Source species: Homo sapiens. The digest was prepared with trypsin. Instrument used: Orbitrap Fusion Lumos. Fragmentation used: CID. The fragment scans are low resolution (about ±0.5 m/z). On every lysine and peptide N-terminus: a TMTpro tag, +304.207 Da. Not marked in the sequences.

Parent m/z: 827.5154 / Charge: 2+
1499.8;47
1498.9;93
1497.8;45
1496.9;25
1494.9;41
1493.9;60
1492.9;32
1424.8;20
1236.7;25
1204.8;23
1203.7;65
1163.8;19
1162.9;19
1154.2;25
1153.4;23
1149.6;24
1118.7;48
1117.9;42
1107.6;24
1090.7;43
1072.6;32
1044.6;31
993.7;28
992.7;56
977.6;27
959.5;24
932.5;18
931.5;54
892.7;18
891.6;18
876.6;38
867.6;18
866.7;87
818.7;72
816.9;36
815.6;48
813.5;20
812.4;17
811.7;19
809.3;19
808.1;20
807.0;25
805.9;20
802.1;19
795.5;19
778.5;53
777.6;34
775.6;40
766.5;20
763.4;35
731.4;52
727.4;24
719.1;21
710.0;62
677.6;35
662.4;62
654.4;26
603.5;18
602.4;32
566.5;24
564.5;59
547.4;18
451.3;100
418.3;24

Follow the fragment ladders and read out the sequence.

The precursor at m/z 827.5154 with charge 2+ has a neutral mass of 1653.016 Da.

Take water plus a proton (19.018) as the start and read the y series from the C-terminus:
y1 451.3: +432.3 = K(+304.21)
y2 564.5: +113.2 = L/I
y3 677.6: +113.1 = L/I
y4 778.5: +100.9 = T
y5 891.6: +113.1 = L/I
y6 992.7: +101.1 = T
y7 1107.6: +114.9 = D
y8 1236.7: +129.1 = E
Gap between the last y ion and the whole peptide (MH+): 417.3 = L/I with the terminal +304.21

b ladder, starting at 1.007 for a proton, read from the N-terminus:
b1 418.3: +417.3 = L/I with the terminal +304.21
b2 547.4: +129.1 = E
b3 662.4: +115.0 = D
b4 763.4: +101.0 = T
b5 876.6: +113.2 = L/I
b6 977.6: +101.0 = T
b7 1090.7: +113.1 = L/I
b8 1203.7: +113.0 = L/I
Whole peptide (MH+, less water) minus the last b ion: 432.3 = K(+304.21)

The peptide matched here is LEDTITLIK; its mass is calculated as 1653.021 Da. Caveat: nothing in these steps tells L from I.

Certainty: very strong, 99%
Assignments: 418.3 b1; 451.3 y1; 547.4 b2; 564.5 y2; 662.4 b3; 677.6 y3; 763.4 b4; 778.5 y4; 818.7 precursor-H2O 2+; 876.6 b5; 891.6 y5; 959.5 b6-H2O; 977.6 b6; 992.7 y6; 993.7 y6 13C; 1072.6 b7-H2O; 1090.7 b7; 1107.6 y7; 1203.7 b8; 1204.8 b8 13C; 1236.7 y8